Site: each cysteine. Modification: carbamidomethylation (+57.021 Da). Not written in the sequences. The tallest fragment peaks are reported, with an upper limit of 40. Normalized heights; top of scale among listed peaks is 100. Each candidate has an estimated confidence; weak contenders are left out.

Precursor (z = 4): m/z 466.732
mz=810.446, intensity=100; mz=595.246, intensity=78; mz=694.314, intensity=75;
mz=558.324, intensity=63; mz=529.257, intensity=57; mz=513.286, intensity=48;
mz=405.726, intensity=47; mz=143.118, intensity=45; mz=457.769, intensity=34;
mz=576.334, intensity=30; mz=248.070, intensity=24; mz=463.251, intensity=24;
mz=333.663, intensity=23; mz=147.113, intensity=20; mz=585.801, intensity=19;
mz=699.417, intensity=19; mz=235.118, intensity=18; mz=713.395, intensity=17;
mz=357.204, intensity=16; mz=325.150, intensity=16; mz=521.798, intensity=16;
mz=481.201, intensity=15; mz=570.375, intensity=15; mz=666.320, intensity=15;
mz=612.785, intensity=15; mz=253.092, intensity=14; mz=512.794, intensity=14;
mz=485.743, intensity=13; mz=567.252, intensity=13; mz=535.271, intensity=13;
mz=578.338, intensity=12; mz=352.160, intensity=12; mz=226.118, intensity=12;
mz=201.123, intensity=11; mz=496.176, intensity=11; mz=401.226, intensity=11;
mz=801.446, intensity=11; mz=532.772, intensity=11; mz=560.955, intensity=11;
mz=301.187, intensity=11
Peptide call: VDHENVISCPHLGASTK
Match confidence: 0.99
Close rivals: none in contention
Modifications: only the fixed ones
Elemental formula: C78H126N24O27S
Theoretical neutral mass: 1862.8945 Da
Intensity explained: 67%
Backbone bonds with an ion: 11 of 16
Protein match: D-3-phosphoglycerate dehydrogenase (PHGDH, O43175)
Position in protein: 273-289
Residues whose order the peaks leave open: V1-H3, G13-T16
Ion assignments:
y1	147.113
internal IS	201.123
internal PH	235.118
internal SC	248.070
internal DH	253.092
b3	352.160
y7++	357.204
y8++	405.726
y5	463.251
b4	481.201
y9++	485.743
internal DHEN	496.176
y10++	529.257
y6-H2O	558.324
b10-H2O++	567.252
y6	576.334
y11++	585.801
b5	595.246
a6	666.320
b6	694.314
y7	713.395
y8	810.446

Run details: Material from Homo sapiens was analysed. Sample details: strain: NB4; material: cells; medium: RPMI-1640; method: label-free nanoLC-MS/MS, Q Exactive, Top10 HCD. Spectra were acquired by HCD fragmentation.